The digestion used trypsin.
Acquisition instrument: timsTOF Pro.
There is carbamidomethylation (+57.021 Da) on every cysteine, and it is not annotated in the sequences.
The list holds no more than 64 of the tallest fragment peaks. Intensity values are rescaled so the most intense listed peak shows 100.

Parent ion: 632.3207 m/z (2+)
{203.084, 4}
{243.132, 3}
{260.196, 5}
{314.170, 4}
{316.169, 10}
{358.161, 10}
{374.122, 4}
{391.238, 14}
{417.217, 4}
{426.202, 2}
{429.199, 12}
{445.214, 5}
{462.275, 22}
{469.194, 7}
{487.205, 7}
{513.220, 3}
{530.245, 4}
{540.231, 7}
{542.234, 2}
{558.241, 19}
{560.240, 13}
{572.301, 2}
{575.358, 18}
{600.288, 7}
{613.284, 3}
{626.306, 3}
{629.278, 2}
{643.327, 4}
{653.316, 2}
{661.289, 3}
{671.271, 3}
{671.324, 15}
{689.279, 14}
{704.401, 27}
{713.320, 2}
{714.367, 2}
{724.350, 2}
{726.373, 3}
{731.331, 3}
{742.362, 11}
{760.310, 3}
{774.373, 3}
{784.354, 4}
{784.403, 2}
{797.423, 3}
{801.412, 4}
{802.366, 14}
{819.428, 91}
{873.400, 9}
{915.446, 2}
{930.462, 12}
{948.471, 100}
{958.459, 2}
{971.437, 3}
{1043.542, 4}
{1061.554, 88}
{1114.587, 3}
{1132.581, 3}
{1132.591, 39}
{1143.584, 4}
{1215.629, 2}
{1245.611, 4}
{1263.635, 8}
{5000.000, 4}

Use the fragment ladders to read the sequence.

The 2+ precursor at m/z 632.3207 corresponds to a neutral mass of 1262.627 Da.

y ladder (C-terminus first), start = water + proton (19.018):
y2 260.196: +241.178 = maybe K + L/I; order not shown
y3 391.238: +131.042 = M
y4 462.275: +71.037 = A
y5 575.358: +113.083 = L/I
y6 704.401: +129.043 = E
y7 819.428: +115.027 = D
y8 948.471: +129.043 = E
y9 1061.554: +113.083 = L/I
y10 1132.591: +71.037 = A
Going from the last y ion to the whole peptide (MH+): 131.04 = M

b ions read from the N-terminal end; the starting point is a proton (1.007):
b2 203.084: +202.077 = maybe A + M, or D + S, or T + T; order not shown
b3 316.169: +113.085 = L/I
b4 445.214: +129.045 = E
b5 560.240: +115.026 = D
b6 689.279: +129.039 = E
b7 802.366: +113.087 = L/I
b8 873.400: +71.034 = A
The gap from the last b ion to the whole peptide (MH+, less water) is 372.22, which corresponds to unidentified residues

Result: MALEDELAM<241.178>, incomplete where a mass is shown. Any L could be I.

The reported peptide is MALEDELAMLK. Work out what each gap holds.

241.178 = LK (calculated 241.179)
Whole peptide: calculated 1262.625 Da, measured 1262.627.

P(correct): 0.99
Ions assigned:
m/z 948.471: y8
m/z 819.428: y7
m/z 1061.554: y9
m/z 1132.591: y10
m/z 704.401: y6
m/z 462.275: y4
m/z 575.358: y5
m/z 689.279: b6
m/z 391.238: y3
m/z 802.366: b7
m/z 560.240: b5
m/z 429.199: ALED internal
m/z 930.462: y8-H2O
m/z 358.161: LED internal
m/z 316.169: b3
m/z 873.400: b8
m/z 1263.635: precursor
m/z 487.205: LEDE internal
m/z 445.214: b4
m/z 260.196: y2
m/z 784.354: b7-H2O
m/z 374.122: EDE internal
m/z 1043.542: y9-H2O
m/z 314.170: ALE internal
m/z 801.412: y7-H2O
m/z 417.217: a4
m/z 203.084: b2
m/z 671.271: b6-H2O
m/z 661.289: a6
m/z 243.132: LE internal
m/z 1114.587: y10-H2O
m/z 774.373: a7